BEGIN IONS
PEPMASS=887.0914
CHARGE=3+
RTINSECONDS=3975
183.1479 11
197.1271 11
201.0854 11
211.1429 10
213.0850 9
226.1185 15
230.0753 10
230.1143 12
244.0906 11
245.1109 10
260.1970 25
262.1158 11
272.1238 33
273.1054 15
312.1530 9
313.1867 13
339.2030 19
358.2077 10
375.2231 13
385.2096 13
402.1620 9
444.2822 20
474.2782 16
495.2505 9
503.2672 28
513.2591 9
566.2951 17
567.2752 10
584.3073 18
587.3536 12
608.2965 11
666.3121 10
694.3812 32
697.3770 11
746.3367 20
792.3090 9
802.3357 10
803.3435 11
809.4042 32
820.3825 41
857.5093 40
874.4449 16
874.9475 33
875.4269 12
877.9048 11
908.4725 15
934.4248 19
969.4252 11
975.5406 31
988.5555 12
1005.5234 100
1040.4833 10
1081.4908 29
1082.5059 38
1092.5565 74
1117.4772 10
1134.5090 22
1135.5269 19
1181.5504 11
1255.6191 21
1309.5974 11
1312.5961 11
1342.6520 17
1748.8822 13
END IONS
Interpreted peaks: [(1005.52, "y9"), (1092.56, "y10"), (272.12, "b3"), (694.38, "y6"), (809.40, "y7"), (503.27, "y9(2+)"), (260.20, "y2"), (1255.62, "y11"), (584.31, "b6"), (566.30, "b6-18"), (1342.65, "y12"), (908.47, "y8"), (375.22, "y3"), (313.19, "int. AIQ"), (385.21, "b4"), (201.09, "b2"), (197.13, "int. PV"), (230.08, "int. ND"), (567.28, "b6-17"), (312.15, "int. PVD"), (495.25, "b5-18")]
Sequence: EAAIQAINDNYNSYSPVDGYVDLK
How sure: 0.99
Theoretical neutral mass: 2658.2449 Da
Precursor mass error: +2.8 ppm
Backbone bonds with an ion: 13 of 23
Order not shown by the fragments: E1-A2, Q5-A6, I7-N12, G19-V21, L23-K24

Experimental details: Sample organism: Maribacter sp. MAR_2009_72. Experimental condition: strain: MAR_2009_72 (DSM 29384); material: cells; medium: HaHa_100V with 0.3 g/L casamino acids; treatment: galactose; dose: 2 g/L; time: harvest at OD600 0.25. Protein digestion was performed with trypsin. Spectra were recorded on Q Exactive HF using HCD fragmentation.